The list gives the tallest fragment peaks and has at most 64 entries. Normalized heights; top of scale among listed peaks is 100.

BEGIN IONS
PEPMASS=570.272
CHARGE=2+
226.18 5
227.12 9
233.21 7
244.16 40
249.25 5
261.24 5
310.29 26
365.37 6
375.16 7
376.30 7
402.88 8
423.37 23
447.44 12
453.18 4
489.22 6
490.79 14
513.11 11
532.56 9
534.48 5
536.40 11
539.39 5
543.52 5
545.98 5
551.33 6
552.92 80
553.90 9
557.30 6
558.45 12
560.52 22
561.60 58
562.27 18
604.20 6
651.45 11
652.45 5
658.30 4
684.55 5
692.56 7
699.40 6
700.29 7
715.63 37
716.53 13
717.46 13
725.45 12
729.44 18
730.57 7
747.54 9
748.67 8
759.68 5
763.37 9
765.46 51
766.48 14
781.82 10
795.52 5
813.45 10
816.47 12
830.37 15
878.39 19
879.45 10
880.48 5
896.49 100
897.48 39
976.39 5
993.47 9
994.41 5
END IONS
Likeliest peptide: DQMNDIIYK
P(correct): 99%
Modified residues: none; Chemical formula: C49H78N12O17S; Theoretical neutral mass: 1138.5329 Da; Explained intensity: 52%; Cleavages seen: 8 of 8; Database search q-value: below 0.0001; Observed mass: 1138.529 Da
Labelled peaks: 226.18: b2-H2O, 227.12: b2-NH3, 244.16: b2, 310.29: y2, 375.16: b3, 423.37: y3, 489.22: b4, 513.11: y8++, 536.40: y4, 561.60: precursor-H2O++, 604.20: b5, 651.45: y5, 652.45: y5 isotope, 699.40: b6-H2O, 700.29: b6-NH3, 717.46: b6, 765.46: y6, 766.48: y6 isotope, 813.45: b7-NH3, 830.37: b7, 896.49: y7, 897.48: y7 isotope, 976.39: b8-NH3, 993.47: b8, 994.41: b8 isotope

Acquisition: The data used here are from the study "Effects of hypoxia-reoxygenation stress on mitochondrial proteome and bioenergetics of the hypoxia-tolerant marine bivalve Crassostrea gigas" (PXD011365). The sample under study is from Magallana gigas. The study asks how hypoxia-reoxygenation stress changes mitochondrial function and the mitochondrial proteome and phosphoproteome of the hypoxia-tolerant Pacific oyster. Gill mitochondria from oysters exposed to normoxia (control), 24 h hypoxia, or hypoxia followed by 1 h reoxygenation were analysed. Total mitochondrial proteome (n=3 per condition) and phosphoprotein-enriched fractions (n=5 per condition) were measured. Experimental condition: material: gill mitochondria; extract: phosphoprotein-enriched mitochondrial proteins. Digestion: trypsin. Fragment tolerance: 0.5 m/z.